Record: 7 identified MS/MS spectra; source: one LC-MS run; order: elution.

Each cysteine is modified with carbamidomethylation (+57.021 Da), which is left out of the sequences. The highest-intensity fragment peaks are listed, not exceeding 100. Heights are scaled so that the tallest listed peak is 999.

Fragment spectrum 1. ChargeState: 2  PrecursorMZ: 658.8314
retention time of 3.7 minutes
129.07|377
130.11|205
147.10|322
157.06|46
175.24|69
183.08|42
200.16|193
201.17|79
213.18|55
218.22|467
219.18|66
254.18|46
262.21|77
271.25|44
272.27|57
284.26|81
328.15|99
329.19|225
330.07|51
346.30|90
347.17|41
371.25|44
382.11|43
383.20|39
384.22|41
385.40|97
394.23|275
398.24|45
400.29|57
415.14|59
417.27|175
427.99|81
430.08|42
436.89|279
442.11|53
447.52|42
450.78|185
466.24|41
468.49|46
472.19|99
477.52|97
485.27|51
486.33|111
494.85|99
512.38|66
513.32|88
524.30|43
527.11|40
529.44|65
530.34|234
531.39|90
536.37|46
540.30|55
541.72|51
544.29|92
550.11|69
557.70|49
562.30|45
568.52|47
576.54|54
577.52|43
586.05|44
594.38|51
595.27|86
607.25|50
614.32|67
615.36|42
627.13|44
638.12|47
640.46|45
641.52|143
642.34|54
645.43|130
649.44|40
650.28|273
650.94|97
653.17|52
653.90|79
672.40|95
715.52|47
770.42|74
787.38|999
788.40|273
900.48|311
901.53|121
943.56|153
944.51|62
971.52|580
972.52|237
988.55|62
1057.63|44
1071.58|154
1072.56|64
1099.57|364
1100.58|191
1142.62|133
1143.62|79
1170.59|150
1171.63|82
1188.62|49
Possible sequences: {"SGNREQDIAQAK": "very strong"}
Mods: none
Taxon: Escherichia coli
Explained peaks:
787.38	b7
971.52	b9
218.22	y2
129.07	y1-H2O
1099.57	b10
147.10	y1
900.48	b8
394.23	b7++
788.40	b7 iso1
972.52	b9 iso1
530.34	y5
329.19	y3-NH3
200.16	y2-H2O
1100.58	b10 iso1
450.78	b8++
417.27	y4
1071.58	a10
1170.59	b11
1142.62	a11
645.43	y6
901.53	b8 iso1
486.33	b9++
672.40	b6
544.29	b5
531.39	y5 iso1
346.30	y3
513.32	y5-NH3
1171.63	b11 iso1
770.42	b7-NH3
512.38	y5-H2O
400.29	y4-NH3
398.24	b4-NH3

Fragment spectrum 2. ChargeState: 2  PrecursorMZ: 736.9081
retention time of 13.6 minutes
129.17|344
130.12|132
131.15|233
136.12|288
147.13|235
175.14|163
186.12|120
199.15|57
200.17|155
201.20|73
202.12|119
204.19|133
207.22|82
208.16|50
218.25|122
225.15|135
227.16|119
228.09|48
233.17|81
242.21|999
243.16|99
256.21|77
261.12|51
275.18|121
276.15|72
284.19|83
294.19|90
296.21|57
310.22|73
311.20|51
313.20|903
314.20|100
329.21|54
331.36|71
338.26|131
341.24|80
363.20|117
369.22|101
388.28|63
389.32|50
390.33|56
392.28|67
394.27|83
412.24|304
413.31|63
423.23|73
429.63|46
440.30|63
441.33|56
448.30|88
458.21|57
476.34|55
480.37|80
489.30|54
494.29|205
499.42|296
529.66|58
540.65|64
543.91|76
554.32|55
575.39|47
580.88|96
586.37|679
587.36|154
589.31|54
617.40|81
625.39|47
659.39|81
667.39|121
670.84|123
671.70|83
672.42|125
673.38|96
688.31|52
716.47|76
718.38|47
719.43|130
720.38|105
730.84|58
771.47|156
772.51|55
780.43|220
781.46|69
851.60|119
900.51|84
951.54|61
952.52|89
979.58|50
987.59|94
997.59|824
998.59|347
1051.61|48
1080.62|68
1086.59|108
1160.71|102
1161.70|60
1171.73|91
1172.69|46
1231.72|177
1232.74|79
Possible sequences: {"IQAYPEGKPSAIAK": "very strong"}
Mods: none
Taxon: Escherichia coli
Explained peaks:
242.21	b2
313.20	b3
997.59	y10
586.37	y6
998.59	y10 iso1
129.17	y1-H2O
499.42	y10++
136.12	Y immonium
147.13	y1
1231.72	y12
771.47	y8
200.17	y2-H2O
587.36	y6 iso1
225.15	b2-NH3
218.25	y2
1160.71	y11
580.88	y11++
448.30	a4
900.51	y9
1232.74	y12 iso1
331.36	y3
1161.70	y11 iso1
296.21	b3-NH3
458.21	b4-H2O
476.34	b4
772.51	y8 iso1
489.30	y5
979.58	y10-H2O

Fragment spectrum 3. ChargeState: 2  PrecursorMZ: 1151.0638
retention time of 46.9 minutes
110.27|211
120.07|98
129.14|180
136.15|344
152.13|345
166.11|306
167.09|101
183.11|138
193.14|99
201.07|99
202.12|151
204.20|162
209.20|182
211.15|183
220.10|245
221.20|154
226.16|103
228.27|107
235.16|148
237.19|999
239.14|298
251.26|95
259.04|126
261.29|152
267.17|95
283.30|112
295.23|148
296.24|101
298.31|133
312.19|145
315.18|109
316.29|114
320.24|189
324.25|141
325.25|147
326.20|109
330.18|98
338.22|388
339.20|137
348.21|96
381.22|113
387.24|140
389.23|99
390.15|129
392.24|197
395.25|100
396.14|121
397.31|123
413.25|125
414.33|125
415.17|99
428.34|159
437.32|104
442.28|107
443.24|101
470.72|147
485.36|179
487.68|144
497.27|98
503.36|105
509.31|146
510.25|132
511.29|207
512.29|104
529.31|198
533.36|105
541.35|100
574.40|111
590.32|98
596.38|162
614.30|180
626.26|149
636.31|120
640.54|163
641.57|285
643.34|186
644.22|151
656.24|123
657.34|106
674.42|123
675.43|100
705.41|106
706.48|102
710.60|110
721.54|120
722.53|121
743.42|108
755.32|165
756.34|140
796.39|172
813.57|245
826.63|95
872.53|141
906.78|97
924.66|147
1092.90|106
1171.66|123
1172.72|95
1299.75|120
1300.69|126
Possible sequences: {"VHTFEEEIEFVQGLNHSTGK": "very strong"}
Mods: none
Taxon: Escherichia coli
Explained peaks:
237.19	b2
338.22	b3
813.57	y8
511.29	y5-H2O
529.31	y5
392.24	y4
320.24	b3-H2O
643.34	y6
209.20	a2
129.14	y1-H2O
614.30	b5
485.36	b4
796.39	y8-NH3
596.38	b5-H2O
204.20	y2
872.53	b7
743.42	b6
120.07	F immonium

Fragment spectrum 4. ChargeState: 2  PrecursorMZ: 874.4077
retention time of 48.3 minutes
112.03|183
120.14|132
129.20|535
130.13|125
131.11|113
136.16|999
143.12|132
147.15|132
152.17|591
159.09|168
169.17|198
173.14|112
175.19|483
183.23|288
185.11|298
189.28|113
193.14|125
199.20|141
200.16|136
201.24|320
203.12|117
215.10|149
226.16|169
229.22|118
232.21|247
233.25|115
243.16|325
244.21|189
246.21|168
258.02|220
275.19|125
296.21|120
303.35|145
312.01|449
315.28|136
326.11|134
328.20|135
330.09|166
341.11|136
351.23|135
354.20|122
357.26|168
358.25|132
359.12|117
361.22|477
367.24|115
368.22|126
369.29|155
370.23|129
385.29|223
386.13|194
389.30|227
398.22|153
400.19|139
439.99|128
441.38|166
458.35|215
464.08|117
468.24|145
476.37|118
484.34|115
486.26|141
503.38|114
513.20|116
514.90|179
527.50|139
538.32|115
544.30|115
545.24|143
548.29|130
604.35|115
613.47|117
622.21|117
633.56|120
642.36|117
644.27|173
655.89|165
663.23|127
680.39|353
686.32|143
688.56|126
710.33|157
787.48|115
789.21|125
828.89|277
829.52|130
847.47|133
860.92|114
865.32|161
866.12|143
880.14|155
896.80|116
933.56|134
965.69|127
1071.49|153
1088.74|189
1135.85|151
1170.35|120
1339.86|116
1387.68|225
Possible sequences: {"LCDRDIEAWLDEGR": "very strong"}
Mods: only the fixed ones
Taxon: Escherichia coli
Explained peaks:
175.19	y1
361.22	y3 or a3
680.39	y11++
232.21	y2
389.30	b3
1387.68	b11
1088.74	y9
246.21	a2
159.09	W immonium
545.24	b4
476.37	y4
642.36	b5-H2O

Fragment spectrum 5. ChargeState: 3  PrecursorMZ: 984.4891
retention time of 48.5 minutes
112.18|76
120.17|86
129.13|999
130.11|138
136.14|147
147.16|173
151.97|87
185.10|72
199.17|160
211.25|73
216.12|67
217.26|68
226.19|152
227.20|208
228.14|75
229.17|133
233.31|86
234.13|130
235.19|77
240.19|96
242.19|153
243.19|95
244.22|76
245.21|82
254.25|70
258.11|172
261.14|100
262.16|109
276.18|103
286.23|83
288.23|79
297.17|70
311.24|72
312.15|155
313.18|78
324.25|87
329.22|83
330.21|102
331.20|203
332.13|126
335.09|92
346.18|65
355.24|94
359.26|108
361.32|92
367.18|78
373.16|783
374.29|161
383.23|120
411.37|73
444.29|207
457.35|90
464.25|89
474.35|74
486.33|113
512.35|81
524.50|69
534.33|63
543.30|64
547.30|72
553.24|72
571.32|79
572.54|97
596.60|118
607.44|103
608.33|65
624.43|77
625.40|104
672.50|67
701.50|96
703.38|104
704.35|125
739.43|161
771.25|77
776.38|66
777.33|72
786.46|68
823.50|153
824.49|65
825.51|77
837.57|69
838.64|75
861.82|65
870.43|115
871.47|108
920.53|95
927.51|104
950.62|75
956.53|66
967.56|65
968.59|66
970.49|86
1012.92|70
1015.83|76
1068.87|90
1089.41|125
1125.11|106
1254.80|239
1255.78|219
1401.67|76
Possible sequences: {"LKSDPYAFEAQMRPETASLICGLPEK": "very strong"}
Mods: only the fixed ones
Taxon: Escherichia coli
Explained peaks:
129.13	y1-H2O
373.16	y3
1254.80	y22++
444.29	b4
147.16	y1
258.11	y2-H2O
374.29	y3 iso1
312.15	b3-NH3
242.19	b2
136.14	Y immonium
1089.41	y19++
704.35	b6
486.33	y4
703.38	y6
276.18	y2
355.24	y3-H2O
1068.87	b19++
120.17	F immonium
329.22	b3
311.24	b3-H2O
968.59	b17++
543.30	y5

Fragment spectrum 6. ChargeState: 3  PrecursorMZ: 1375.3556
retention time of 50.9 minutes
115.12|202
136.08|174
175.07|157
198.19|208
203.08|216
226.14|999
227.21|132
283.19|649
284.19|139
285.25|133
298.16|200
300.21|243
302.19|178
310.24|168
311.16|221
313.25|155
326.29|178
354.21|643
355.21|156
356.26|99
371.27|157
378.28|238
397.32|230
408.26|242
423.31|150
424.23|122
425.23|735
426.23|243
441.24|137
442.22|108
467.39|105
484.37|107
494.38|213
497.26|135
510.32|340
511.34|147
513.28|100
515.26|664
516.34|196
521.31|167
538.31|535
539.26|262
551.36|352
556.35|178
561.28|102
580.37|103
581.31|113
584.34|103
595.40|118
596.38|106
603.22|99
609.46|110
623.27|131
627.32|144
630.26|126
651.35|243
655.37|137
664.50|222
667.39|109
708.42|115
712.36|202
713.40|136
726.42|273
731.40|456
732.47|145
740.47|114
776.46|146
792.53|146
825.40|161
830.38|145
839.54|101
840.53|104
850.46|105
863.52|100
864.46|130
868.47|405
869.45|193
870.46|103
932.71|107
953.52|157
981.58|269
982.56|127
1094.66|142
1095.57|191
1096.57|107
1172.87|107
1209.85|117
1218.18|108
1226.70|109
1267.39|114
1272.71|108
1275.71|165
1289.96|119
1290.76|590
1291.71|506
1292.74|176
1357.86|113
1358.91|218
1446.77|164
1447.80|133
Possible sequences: {"SDVPQGAAILGAISGAHHVHQMAEHYGVPVILHTDHCAK": "strong"}
Mods: only the fixed ones
Taxon: Escherichia coli
Explained peaks:
515.26	y4
1290.76	y11
1291.71	y11 iso1
731.40	y6
868.47	y7
510.32	b5-NH3
726.42	b8
981.58	y8
378.28	y3
1358.91	y23++
203.08	b2
516.34	y4 iso1
869.45	y7 iso1
556.35	a6
302.19	b3
136.08	Y immonium
1446.77	y13
371.27	a4
511.34	b5-NH3 iso1
732.47	y6 iso1
1094.66	y9
655.37	b7
1447.80	y13 iso1
982.56	y8 iso1
630.26	y5
708.42	b8-H2O
1272.71	y11-H2O
850.46	y7-H2O
584.34	b6
839.54	b9

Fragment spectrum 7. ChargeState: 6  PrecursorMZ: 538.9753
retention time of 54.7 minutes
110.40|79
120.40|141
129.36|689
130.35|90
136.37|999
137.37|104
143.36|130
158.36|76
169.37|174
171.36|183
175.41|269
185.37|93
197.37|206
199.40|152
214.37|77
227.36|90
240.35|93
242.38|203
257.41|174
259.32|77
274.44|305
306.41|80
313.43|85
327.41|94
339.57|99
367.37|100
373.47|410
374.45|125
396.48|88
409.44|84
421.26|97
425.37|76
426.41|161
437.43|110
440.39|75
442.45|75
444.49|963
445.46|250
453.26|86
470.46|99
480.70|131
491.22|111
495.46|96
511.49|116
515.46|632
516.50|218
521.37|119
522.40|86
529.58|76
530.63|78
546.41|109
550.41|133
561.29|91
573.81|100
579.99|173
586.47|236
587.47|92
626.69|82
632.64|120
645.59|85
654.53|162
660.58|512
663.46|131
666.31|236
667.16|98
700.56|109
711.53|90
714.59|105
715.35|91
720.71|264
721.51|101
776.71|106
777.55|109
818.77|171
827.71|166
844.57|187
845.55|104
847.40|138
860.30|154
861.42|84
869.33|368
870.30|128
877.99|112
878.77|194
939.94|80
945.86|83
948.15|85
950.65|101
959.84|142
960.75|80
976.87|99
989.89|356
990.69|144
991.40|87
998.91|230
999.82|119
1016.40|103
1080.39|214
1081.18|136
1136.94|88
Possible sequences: {"KIPAHMIIIASHRPDITTYLLGSNAAAVVR": "very strong"}
Mods: none
Taxon: Escherichia coli
Explained peaks:
136.37	Y immonium
444.49	y4
515.46	y5
660.58	b6-H2O
373.47	y3
989.89	b18-H2O++ or a9
274.44	y2
175.41	y1
445.46	y4 iso1
586.47	y6
998.91	b18++
516.50	y5 iso1
1080.39	b19++
242.38	b2
844.57	y9
426.41	y4-H2O
374.45	y3 iso1
700.56	y7
845.55	y9 iso1
587.47	y6 iso1
1136.94	b20++
396.48	b7++
948.15	b17++
110.40	H immonium
530.63	b5-NH3
214.37	a2
158.36	y1-NH3
529.58	b5-H2O

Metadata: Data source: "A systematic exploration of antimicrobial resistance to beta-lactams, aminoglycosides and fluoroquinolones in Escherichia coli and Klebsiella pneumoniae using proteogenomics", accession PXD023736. Origin (species): Escherichia coli. Overnight Mueller-Hinton II broth cultures pelleted; lysis in deoxycholate buffer with heat and sonication, reduction, alkylation, acetone precipitation, trypsin digestion; nano-LC C18 90-min gradient, Orbitrap Fusion Lumos DDA, HCD with ion trap MS/MS. Recorded for this sample: material: cell pellet; medium: Mueller-Hinton II broth; time: overnight culture. The peptides come from proteins digested with trypsin. Precursors were fragmented using HCD; instrument: Orbitrap Fusion Lumos. Expect fragment mass errors of up to 0.5 m/z.